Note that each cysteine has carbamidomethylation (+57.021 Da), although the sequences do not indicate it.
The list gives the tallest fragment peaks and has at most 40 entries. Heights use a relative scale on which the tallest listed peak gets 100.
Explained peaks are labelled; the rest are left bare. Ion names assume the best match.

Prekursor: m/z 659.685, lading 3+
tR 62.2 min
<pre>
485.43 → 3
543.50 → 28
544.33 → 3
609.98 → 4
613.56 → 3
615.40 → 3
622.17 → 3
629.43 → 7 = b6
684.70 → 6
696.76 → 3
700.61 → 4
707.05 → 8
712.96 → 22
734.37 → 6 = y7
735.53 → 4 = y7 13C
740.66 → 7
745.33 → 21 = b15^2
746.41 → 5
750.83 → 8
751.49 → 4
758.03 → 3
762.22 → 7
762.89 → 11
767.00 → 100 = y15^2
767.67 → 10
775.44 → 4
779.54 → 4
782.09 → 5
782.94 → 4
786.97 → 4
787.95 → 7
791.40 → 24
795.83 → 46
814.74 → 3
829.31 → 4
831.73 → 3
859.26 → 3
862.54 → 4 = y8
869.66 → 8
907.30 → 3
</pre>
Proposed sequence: M[+15.9949]LALALAESAQQASSQTLK, 90%
Chemical formula: C83H145N23O30S; Monoisotopic mass: 1976.0248 Da; Intensity explained: 35%; Bonds covered: 5 of 18; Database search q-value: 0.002

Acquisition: The study's record names Mus musculus and Rattus norvegicus. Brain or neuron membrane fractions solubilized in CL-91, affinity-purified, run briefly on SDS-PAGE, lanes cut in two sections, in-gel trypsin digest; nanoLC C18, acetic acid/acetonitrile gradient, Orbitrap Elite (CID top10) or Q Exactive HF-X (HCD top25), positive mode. Conditions of this sample: material: brain membrane fraction; treatment: affinity purification with anti-NXPH1; method: Orbitrap Elite, CID top10. Proteins were proteolysed with trypsin. Precursor fragmentation: CID. Fragment m/z values are accurate only to about 0.5.